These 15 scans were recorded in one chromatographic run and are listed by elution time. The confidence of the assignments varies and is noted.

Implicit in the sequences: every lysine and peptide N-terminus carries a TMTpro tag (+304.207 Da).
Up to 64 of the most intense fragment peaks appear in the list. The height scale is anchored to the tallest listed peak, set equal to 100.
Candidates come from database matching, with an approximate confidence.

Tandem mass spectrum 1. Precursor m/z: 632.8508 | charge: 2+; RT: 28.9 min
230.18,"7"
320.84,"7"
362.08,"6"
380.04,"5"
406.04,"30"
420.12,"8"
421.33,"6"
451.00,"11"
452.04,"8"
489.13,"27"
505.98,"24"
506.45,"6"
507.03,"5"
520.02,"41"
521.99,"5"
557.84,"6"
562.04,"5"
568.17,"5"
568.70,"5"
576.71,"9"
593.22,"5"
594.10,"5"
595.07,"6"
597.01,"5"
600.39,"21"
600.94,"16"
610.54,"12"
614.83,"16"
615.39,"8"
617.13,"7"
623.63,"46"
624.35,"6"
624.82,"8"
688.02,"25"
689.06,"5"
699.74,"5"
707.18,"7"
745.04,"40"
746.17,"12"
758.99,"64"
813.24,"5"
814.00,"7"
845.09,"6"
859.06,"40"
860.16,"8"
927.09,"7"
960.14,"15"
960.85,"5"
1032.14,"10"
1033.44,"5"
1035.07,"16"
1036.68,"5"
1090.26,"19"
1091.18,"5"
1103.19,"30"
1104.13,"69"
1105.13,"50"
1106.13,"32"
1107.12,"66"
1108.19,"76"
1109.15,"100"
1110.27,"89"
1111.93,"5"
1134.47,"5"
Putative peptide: TNPAAPAYR, probability 0.85
Modified residues: only the fixed ones
Formula: C50[13C]7H90N14[15N]2O16
Bonds covered: 7 of 8
Annotation: y2-NH3+ 320.84; b1+ 406.04; y4+ 505.98; b2+ 520.02; b3+ 617.13; precursor-H2O++ 623.63; b4+ 688.02; b4+ isotope 689.06; y7+ 745.04; y7+ isotope 746.17; b5+ 758.99; y8+ 859.06; y8+ isotope 860.16; b7+ 927.09; b8+ 1090.26; b8+ isotope 1091.18

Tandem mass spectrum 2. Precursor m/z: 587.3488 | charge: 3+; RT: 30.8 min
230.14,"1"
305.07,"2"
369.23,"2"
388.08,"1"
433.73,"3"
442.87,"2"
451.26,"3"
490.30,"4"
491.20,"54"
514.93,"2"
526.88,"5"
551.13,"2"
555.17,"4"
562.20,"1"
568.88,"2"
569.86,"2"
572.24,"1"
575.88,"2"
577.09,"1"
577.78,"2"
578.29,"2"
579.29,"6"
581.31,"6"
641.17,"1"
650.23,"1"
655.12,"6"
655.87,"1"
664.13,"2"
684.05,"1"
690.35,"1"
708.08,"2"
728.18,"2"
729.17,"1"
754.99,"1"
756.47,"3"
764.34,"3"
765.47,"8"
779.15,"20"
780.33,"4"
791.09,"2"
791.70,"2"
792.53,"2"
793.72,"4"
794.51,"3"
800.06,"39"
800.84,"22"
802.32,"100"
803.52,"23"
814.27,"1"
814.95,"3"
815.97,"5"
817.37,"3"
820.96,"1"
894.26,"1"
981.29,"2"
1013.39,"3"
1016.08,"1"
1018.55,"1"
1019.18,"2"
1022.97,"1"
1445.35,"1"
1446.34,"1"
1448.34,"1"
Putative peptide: KEDAEQK, probability 0.95
Modified residues: only the fixed ones
Formula: C58[13C]21H133N13[15N]6O24
Bonds covered: 5 of 6
Annotation: b2++ 433.73; y1+ 451.26; b3++ 491.20; b4++ 526.88; y2+ 579.29; precursor-H2O+++ 581.31; b6++ 655.12; y4+ 779.15; y4+ isotope 780.33

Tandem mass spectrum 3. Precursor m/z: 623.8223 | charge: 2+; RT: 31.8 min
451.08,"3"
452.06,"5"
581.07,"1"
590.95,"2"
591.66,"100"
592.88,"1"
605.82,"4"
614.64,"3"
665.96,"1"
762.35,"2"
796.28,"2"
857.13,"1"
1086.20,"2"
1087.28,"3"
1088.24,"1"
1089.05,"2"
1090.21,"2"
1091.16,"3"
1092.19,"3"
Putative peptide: M[Oxidation]EYINTR, probability 0.50
Annotation: b1+ 452.06; precursor-H2O++ 614.64

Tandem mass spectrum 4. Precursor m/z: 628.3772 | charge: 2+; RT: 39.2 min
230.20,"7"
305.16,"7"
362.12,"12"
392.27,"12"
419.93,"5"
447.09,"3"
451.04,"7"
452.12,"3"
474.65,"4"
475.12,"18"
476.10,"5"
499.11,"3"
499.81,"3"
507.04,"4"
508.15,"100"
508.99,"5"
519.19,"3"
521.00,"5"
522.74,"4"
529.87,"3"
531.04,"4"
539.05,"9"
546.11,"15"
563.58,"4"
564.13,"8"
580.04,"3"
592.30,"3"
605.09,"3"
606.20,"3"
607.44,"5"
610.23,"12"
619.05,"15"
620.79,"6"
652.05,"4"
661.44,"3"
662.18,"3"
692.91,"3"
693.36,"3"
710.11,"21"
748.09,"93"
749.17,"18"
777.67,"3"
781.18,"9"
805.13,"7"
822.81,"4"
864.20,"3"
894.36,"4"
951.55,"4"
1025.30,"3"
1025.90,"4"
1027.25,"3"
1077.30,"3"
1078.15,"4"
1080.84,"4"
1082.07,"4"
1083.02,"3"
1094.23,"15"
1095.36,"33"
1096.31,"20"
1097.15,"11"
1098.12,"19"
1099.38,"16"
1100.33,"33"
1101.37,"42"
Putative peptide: unknown

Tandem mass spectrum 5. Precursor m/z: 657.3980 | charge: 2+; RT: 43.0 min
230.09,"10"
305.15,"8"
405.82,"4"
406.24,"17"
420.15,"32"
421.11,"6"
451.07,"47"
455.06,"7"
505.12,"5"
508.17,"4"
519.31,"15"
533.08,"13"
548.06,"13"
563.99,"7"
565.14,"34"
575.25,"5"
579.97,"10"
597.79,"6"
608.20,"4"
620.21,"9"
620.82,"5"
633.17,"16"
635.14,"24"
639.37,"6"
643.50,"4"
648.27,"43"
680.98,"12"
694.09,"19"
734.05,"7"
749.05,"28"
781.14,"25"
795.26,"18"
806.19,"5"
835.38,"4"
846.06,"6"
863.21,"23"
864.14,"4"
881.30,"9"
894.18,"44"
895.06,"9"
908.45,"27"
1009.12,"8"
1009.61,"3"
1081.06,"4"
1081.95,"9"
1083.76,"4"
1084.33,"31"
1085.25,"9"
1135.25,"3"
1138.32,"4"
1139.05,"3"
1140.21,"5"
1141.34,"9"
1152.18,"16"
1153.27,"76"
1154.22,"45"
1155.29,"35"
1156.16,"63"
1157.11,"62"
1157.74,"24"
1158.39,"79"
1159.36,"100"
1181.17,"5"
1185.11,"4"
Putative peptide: AGSLTEK, probability 0.25
Annotation: y1+ 451.07; y2+ 579.97; b4+ 633.17; precursor-H2O++ 648.27; y3+ 680.98; a6+ 835.38; b6+ 863.21; b6+ isotope 864.14; y5+ 881.30

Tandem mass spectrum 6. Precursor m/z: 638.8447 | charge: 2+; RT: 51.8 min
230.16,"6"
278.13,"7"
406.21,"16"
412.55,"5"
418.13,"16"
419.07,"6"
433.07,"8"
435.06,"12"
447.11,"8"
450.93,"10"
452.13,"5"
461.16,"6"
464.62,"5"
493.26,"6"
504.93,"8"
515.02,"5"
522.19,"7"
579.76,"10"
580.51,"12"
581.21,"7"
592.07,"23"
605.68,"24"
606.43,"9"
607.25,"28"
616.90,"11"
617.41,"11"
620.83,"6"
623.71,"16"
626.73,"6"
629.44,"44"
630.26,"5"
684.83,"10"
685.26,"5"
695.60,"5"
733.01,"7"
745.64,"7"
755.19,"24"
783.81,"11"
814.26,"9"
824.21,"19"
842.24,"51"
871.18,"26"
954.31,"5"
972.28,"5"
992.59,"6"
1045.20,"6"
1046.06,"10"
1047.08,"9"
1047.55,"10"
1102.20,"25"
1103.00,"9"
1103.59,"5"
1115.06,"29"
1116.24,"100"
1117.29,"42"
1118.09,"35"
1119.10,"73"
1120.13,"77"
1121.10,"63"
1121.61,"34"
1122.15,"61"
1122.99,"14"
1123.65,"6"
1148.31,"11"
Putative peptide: TSVYSPYR, probability 0.85
Modified residues: only the fixed ones
Formula: C52[13C]7H90N12[15N]2O17
Bonds covered: 5 of 7
Annotation: y3+ 435.06; b2+ 493.26; y4-NH3+ 504.93; y4+ 522.19; b3+ 592.07; precursor-H2O++ 629.44; y5+ 685.26; b4+ 755.19; a5+ 814.26; b5-H2O+ 824.21; b5+ 842.24; y7+ 871.18

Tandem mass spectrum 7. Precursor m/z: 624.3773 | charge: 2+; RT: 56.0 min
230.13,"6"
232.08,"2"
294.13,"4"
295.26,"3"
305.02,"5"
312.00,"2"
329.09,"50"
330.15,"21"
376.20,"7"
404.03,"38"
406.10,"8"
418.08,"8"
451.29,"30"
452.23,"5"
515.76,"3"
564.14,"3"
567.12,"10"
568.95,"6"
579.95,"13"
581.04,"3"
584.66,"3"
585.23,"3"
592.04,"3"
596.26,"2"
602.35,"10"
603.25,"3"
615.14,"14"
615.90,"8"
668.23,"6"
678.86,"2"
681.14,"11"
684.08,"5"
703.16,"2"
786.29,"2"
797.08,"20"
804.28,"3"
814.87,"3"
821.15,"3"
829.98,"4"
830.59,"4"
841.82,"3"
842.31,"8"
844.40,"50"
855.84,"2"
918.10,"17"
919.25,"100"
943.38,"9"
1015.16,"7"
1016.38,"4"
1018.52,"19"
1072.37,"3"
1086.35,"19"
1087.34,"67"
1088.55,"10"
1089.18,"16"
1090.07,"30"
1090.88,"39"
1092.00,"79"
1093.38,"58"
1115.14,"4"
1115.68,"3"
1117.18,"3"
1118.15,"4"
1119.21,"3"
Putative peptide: not identified

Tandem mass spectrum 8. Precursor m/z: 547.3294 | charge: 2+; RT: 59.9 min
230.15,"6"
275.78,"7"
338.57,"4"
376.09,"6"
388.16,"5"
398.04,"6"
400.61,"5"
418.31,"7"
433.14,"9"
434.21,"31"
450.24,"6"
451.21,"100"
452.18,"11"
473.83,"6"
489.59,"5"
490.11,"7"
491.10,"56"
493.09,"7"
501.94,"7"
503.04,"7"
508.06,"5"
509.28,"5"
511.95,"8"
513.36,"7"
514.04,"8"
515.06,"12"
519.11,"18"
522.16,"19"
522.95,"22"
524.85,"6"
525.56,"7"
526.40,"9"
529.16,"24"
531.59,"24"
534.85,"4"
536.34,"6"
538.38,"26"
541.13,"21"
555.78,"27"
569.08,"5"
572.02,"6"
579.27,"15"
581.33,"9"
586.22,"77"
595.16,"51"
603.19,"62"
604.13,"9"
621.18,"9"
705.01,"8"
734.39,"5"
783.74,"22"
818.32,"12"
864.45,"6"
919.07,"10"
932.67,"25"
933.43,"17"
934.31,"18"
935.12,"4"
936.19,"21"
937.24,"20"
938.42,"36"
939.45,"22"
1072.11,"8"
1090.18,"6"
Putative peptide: ADITITR, probability 0.70
Annotation: b1+ 376.09; y4+ 490.11; b2+ 491.10; precursor-H2O++ 538.38; b3-H2O+ 586.22; y5+ 603.19; b5+ 818.32

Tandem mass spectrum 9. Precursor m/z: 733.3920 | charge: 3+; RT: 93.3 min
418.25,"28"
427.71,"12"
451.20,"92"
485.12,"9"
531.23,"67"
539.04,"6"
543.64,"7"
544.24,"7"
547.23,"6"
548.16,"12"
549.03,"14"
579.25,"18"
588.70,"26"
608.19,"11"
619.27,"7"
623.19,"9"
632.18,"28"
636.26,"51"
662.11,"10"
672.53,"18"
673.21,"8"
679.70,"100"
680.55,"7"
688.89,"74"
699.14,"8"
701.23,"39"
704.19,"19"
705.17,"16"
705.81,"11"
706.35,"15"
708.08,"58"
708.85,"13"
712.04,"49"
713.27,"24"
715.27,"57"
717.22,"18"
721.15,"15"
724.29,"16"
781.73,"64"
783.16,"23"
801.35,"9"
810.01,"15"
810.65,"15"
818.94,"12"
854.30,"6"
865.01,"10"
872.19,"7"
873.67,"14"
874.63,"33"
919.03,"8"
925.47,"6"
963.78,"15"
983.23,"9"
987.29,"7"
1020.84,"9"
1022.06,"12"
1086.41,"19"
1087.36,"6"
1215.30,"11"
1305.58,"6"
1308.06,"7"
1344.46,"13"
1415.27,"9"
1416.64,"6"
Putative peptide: no confident match

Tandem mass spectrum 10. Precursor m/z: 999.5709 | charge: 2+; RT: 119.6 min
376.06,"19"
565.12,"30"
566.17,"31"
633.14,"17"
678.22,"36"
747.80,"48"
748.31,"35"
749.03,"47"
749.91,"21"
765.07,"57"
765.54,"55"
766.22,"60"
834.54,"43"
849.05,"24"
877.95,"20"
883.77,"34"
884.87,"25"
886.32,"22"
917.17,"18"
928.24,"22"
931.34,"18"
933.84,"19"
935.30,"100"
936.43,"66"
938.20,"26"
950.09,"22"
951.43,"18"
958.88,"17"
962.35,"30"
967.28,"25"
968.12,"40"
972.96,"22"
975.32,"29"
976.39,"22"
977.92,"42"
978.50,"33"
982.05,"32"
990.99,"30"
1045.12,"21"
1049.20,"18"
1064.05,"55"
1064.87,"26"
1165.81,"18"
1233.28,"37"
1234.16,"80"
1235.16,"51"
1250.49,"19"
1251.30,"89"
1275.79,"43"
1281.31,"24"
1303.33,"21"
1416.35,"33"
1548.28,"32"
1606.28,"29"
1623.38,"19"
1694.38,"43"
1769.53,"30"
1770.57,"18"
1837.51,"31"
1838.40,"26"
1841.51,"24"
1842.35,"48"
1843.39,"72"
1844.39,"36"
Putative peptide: AQEDTTLGLSINK, probability 0.95
Modified residues: only the fixed ones
Formula: C74[13C]14H150N18[15N]4O29
Bonds covered: 9 of 12
Annotation: b1+ 376.06; y2+ 565.12; b3+ 633.14; y3+ 678.22; y11++ 747.80; b4+ 748.31; y4+ 765.07; b5+ 849.05; y6+ 935.30; y6+ isotope 936.43; y9+ 1250.49

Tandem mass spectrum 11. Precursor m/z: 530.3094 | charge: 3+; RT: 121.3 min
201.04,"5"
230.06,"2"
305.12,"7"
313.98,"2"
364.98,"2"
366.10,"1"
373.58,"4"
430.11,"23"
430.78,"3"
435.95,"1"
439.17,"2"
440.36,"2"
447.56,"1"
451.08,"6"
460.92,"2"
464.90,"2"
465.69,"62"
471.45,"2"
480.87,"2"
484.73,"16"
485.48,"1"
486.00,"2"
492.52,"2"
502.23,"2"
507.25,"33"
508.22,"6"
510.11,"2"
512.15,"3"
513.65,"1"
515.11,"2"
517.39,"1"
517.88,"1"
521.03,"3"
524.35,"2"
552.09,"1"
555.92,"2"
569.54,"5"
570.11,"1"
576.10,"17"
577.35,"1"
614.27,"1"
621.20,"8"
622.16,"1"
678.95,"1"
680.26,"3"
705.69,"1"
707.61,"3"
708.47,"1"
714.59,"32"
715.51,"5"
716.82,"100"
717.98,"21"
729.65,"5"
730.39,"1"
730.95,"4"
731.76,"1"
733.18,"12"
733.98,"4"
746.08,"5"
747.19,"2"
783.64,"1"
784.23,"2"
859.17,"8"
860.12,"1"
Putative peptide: unidentified

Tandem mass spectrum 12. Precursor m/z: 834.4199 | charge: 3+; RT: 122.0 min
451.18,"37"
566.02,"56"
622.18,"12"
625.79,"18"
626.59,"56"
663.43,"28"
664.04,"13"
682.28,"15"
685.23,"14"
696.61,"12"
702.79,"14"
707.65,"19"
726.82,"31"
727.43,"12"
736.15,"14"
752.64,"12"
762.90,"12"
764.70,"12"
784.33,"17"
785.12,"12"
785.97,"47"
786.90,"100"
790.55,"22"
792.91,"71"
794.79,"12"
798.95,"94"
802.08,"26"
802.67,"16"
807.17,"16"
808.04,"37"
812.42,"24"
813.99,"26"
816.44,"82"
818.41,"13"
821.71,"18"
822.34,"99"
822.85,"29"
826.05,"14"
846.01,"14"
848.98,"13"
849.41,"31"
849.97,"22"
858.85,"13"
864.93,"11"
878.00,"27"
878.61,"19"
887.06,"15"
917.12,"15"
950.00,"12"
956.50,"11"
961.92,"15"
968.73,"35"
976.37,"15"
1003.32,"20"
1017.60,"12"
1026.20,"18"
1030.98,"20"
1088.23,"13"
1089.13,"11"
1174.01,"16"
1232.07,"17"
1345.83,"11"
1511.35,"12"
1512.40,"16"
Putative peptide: no reliable match

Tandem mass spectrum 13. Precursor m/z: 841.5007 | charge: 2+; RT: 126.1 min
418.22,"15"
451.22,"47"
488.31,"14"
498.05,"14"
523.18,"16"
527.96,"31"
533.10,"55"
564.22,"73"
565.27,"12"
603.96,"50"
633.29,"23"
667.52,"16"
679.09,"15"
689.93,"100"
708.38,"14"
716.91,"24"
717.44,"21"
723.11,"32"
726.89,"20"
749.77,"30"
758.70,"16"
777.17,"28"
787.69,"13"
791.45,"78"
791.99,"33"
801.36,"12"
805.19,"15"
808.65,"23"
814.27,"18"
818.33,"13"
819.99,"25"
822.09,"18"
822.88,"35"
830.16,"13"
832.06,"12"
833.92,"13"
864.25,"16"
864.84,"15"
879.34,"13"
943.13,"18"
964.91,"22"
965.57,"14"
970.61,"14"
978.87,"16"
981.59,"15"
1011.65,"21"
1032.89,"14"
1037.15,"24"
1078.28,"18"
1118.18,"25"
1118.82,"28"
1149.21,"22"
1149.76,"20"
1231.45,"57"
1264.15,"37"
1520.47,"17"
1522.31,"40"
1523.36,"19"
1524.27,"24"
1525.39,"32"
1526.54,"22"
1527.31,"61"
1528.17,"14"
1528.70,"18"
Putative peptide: LDAITGQDIK, probability 0.95
Modified residues: only the fixed ones
Formula: C62[13C]14H130N14[15N]4O23
Bonds covered: 8 of 9
Annotation: b1+ 418.22; y1+ 451.22; b2+ 533.10; y2+ 564.22; y2+ isotope 565.27; b3+ 603.96; y3+ 679.09; b4+ 717.44; b5+ 818.33; y5+ 864.25; y6+ 965.57; y7+ 1078.28; b9+ 1231.45

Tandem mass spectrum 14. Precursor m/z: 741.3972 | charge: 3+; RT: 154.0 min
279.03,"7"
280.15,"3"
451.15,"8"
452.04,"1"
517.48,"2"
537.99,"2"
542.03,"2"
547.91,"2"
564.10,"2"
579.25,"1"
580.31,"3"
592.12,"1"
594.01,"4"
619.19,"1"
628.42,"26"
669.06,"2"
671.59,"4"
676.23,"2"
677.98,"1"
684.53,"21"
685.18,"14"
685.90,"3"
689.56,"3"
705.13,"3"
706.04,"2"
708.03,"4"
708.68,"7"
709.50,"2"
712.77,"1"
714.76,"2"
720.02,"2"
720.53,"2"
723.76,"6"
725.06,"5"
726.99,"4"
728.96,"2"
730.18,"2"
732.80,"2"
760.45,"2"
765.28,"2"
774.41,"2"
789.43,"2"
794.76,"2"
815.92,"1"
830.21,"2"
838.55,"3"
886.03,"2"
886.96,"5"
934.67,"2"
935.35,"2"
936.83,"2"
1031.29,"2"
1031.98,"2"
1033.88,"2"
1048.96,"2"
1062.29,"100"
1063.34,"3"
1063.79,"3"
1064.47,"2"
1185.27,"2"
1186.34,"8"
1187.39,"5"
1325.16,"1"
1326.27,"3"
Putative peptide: not identified

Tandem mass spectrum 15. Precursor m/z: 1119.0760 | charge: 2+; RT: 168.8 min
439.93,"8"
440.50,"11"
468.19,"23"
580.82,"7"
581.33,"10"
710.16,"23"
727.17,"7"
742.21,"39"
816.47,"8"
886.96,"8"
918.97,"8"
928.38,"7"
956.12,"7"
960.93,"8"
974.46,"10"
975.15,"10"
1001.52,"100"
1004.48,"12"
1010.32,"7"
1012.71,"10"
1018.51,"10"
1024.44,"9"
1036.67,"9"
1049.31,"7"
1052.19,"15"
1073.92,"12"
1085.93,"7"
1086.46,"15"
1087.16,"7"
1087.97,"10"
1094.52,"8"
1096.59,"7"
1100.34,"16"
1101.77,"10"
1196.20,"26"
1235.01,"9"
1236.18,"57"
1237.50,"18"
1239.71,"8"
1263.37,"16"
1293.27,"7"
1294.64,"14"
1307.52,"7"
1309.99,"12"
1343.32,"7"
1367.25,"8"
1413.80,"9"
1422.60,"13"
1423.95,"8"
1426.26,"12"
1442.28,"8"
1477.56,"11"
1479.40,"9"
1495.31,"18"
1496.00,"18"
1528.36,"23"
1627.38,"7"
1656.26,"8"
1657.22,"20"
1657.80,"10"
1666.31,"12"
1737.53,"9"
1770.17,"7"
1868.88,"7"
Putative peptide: YIETYFDGSDLQVINR, probability 0.70
Annotation: a1+ 439.93; b1+ 468.19; b2+ 581.33; b3+ 710.16; y6+ 742.21; b5-H2O+ 956.12; b5+ 974.46; y9+ 1001.52; b7+ 1236.18; y11+ 1263.37; b8+ 1293.27; y12+ 1426.26; b10-H2O+ 1477.56; b10+ 1495.31

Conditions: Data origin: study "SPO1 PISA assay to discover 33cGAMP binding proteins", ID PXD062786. Taxon: Bacillus phage SPO1. The sample: material: phage-infected cell lysate; extract: soluble protein after heat treatment (PISA); multiplexed conditions: buffer control, 3′3′-cGAMP 200 µM, 3′3′-cGG 200 µM; heat gradient 48–58 °C. Proteolysis: trypsin. Mass spectrometer Orbitrap Eclipse, fragmentation CID. Fragment m/z values are accurate only to about 0.5.